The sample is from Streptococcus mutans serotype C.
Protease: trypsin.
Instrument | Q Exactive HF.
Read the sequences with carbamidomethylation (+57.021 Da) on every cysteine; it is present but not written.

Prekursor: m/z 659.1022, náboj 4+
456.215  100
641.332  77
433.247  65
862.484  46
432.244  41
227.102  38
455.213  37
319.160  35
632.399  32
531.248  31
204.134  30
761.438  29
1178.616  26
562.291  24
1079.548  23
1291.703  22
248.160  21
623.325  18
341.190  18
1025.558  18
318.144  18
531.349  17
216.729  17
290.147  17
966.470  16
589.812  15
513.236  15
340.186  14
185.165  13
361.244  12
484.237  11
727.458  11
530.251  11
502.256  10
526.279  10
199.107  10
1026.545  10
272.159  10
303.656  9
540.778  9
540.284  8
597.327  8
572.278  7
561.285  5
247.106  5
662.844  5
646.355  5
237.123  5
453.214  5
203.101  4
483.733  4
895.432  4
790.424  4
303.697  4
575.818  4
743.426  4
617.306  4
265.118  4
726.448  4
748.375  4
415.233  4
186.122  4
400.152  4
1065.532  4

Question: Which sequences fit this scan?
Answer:
  FKNKDFDAIVIPGYYTETGLITK - very strong

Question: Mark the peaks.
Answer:
y2: 248.160
TGL internal: 272.159
PGY internal: 318.144
y3: 361.244
b8^2: 483.733
y5: 531.349
b9^2: 540.284
b10^2: 589.812
y11^2: 623.325
y6: 632.399
b11^2: 646.355
y12-H2O^2: 662.844
y7-H2O: 743.426
y7: 761.438
y8: 862.484
b7: 895.432
b8: 966.470
y9: 1025.558
b9: 1079.548
b10: 1178.616
b11: 1291.703

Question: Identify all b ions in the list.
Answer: b7, b8, b9, b10 and b11.